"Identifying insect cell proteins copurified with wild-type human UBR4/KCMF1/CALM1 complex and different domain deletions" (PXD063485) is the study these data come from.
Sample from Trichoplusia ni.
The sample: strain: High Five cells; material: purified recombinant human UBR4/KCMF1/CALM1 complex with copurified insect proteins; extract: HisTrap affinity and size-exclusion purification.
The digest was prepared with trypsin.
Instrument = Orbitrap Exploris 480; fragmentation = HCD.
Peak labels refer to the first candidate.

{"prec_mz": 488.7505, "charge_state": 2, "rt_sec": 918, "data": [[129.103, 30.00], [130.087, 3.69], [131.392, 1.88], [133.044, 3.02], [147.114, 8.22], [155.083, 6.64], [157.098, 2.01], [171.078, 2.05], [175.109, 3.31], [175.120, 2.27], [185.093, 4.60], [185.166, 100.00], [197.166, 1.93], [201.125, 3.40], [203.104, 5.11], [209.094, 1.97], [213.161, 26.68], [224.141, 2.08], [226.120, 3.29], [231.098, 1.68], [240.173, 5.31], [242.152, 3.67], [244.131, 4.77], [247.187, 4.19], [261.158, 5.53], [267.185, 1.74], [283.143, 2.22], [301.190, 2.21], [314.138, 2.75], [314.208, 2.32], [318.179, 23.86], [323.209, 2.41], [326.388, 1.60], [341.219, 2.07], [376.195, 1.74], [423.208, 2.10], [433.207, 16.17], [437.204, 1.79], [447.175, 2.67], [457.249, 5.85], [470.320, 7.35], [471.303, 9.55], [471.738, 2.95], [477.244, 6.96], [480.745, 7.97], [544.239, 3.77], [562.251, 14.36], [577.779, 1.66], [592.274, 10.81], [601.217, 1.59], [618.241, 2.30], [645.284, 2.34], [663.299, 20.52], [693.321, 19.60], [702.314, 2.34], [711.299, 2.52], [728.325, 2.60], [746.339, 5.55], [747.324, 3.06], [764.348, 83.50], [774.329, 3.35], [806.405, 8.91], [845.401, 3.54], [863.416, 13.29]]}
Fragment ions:
y1 +K: 147.114
y2 +N: 261.158
y3 +G: 318.179
y4 +D: 433.207
y5 +E: 562.251
y6 +T: 663.299
y7 +T: 764.348
y8 +V: 863.416
b2 +LV: 213.161
b3 +T: 314.208
y1-H2O: 129.103
y1-NH3: 130.087
y2-NH3: 244.131
y5-H2O: 544.239
y6-H2O: 645.284
y7-H2O: 746.339
y7-NH3: 747.324
y8-H2O: 845.401
y8-H2O++: 423.208
a2: 185.166
int TT-CO: 175.109
int TT-H2O: 185.093
int VT: 201.125
int TT: 203.104
int TE: 231.098
int TTED: 447.175
Candidate: LVTTEDGNK
Probability: 0.99